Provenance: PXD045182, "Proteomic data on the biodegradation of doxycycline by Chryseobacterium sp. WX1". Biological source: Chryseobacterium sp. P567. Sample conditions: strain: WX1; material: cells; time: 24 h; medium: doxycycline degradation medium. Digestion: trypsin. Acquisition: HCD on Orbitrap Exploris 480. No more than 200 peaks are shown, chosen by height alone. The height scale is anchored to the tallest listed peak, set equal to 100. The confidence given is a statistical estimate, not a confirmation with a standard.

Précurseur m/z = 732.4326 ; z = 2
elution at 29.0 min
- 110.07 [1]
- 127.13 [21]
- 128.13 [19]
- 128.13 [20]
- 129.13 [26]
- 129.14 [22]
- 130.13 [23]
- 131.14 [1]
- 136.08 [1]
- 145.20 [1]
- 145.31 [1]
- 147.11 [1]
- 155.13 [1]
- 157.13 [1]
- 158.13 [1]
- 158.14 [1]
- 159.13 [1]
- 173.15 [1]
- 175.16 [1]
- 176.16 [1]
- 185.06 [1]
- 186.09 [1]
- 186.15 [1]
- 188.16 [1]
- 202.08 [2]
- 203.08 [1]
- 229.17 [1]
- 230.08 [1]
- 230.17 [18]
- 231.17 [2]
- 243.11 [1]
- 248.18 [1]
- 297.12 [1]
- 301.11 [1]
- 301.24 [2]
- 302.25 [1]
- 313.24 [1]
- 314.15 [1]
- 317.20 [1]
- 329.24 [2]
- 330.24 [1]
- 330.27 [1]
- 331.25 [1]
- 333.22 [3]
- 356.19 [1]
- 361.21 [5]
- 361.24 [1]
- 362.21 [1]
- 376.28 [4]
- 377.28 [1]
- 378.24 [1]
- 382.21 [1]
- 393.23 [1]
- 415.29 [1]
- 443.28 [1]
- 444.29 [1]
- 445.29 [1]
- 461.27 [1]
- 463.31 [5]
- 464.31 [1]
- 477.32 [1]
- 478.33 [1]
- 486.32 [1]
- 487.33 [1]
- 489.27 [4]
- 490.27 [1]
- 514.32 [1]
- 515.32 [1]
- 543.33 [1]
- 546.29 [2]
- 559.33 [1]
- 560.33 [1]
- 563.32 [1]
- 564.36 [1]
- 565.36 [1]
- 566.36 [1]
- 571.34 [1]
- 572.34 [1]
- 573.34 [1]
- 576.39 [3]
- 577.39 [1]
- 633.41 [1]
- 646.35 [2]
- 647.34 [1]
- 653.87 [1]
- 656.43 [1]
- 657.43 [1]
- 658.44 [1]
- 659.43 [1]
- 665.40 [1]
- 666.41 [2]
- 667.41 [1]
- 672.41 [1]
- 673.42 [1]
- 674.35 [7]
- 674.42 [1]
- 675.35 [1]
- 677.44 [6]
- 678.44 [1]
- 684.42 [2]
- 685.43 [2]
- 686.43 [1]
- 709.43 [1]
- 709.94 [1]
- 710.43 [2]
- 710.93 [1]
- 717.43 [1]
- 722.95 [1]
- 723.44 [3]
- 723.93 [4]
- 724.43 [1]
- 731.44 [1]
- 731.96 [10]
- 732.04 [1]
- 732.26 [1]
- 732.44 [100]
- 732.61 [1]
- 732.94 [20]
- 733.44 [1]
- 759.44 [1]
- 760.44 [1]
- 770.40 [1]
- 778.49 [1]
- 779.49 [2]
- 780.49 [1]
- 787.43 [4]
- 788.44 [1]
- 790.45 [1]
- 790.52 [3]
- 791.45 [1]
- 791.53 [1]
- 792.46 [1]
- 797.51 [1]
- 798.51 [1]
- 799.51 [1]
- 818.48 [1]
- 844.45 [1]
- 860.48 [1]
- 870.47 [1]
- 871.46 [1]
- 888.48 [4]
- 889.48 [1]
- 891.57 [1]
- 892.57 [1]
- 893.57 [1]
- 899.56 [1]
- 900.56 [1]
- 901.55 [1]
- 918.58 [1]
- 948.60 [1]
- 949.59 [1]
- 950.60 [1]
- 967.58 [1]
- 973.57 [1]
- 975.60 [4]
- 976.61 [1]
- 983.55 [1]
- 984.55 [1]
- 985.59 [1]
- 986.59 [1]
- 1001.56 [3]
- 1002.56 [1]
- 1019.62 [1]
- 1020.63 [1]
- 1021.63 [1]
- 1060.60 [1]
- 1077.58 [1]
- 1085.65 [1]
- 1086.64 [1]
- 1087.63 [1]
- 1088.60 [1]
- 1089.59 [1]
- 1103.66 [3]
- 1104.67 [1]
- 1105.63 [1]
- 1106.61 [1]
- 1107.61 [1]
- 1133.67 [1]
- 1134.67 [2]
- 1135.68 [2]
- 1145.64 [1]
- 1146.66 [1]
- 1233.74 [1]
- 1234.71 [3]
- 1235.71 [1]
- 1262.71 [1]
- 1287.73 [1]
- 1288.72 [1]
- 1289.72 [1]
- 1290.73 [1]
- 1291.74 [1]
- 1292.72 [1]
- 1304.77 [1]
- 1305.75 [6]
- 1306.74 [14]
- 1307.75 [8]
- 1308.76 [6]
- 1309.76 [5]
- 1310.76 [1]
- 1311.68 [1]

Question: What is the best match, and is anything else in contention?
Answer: {"(tmt)-MQGQITLSK(tmt)": "probable"}

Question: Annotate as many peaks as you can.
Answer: reporter 127.13; reporter 128.13; reporter 128.13; reporter 129.13; reporter 129.14; reporter 130.13; reporter 131.14; int(QG) 186.09; whole tag 230.17; whole tag 13C 231.17; int(QGQ) 314.15; a1 333.22; b1 361.21; b1 13C 362.21; y1 376.28; y1 13C 377.28; a2 461.27; y2 463.31; y2 13C 464.31; b2 489.27; b2 13C 490.27; y8-H2O^2+ 543.33; b3 546.29; y3 576.39; y3 13C 577.39; a4 646.35; y4-H2O 659.43; b4 674.35; b4 13C 675.35; y4 677.44; y4 13C 678.44; precursor-H2O^2+ 723.44; precursor-NH3^2+ 723.93; precursor-NH3^2+ 13C 724.43; precursor^2+ 732.44; precursor^2+ 13C 732.94; precursor^2+ 13C2 733.44; a5 759.44; a5 13C 760.44; b5-NH3 770.40; b5 787.43; b5 13C 788.44; y5 790.52; y5 13C 791.53; a6 860.48; b6-H2O 870.47; b6 888.48; b6 13C 889.48; y6-H2O 900.56; y6-NH3 901.55; y6 918.58; a7 973.57; y7 975.60; y7 13C 976.61; b7-H2O 983.55; b7-H2O 13C 984.55; b7 1001.56; b7 13C 1002.56; a8 1060.60; y8-H2O 1085.65; y8-NH3 1086.64; b8 1088.60; y8 1103.66; y8 13C 1104.67
Probable co-eluting peptide: (tmt)-VNAGIITSTK(tmt)/2 at m/z 731.46, with b2 443.28; y2 477.32; b3 514.32; y3 564.36; b4 571.34; y4 665.40; b5 684.42; y5 778.49; b6 797.51; y6 891.57; y7 948.60; b8 985.59; y9 1133.67